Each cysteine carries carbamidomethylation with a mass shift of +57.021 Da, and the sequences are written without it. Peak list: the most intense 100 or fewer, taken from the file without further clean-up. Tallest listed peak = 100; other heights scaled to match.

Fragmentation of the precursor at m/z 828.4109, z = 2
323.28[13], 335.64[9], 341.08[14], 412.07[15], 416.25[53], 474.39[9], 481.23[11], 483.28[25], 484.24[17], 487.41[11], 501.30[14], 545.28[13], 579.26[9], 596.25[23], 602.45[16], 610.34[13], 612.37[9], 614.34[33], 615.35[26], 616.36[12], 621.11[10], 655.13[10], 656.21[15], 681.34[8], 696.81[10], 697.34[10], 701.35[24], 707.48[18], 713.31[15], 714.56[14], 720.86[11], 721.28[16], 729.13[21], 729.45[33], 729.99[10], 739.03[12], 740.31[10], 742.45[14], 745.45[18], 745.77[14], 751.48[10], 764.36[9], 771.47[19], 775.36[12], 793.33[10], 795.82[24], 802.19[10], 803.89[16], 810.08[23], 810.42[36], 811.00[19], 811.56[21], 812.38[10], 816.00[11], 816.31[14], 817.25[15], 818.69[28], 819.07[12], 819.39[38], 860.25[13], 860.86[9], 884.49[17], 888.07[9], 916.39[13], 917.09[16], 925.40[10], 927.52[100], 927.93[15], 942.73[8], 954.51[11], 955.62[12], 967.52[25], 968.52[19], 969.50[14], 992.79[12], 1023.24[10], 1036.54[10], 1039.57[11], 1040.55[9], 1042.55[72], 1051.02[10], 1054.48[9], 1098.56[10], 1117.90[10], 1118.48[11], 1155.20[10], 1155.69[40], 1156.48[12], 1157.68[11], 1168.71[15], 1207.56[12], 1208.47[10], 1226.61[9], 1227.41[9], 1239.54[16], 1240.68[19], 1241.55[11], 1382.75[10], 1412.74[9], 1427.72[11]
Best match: ETQAALDPEVGAAEVR (0.99)
Modifications: none | Calculated mass: 1654.8162 Da | Share of listed intensity explained: 31% | Bond coverage: 8 of 15 | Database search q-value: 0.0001 | Protein match: Coiled-coil domain-containing protein 40 (AB1Y20_016638, A0AB34IAQ2) | Organism: Prymnesium parvum | Measured neutral mass: 1654.807 Da | Residues whose order the peaks leave open: E1-A4, P8-V10, A13-E14, V15-R16
Fragment matches: y4 at 474.39 | y5 at 545.28 | y6 at 602.45 | y9 at 927.52 | y10 at 1042.55 | y11 at 1155.69 | y12 at 1226.61 | b5 at 501.30 | b6 at 614.34 | b7 at 729.45 | b10 at 1054.48 | b14 at 1382.75 | b3-H2O at 341.08 | b4-H2O at 412.07 | b5-H2O at 483.28 | b6-H2O at 596.25 | b10-H2O at 1036.54 | y7 or a7 at 701.35 | parent-H2O^2 at 819.39

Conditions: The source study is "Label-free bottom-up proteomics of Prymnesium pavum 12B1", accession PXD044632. The sample was sourced from Prymnesium parvum. Sample conditions: strain: 12B1; material: lyophilized cell pellet; extract: tryptic peptides (urea/SDS lysate). Enzyme used for proteolysis: trypsin. The instrument in this experiment was Orbitrap Fusion; ions were fragmented by CID. Expect fragment mass errors of up to 0.5 m/z.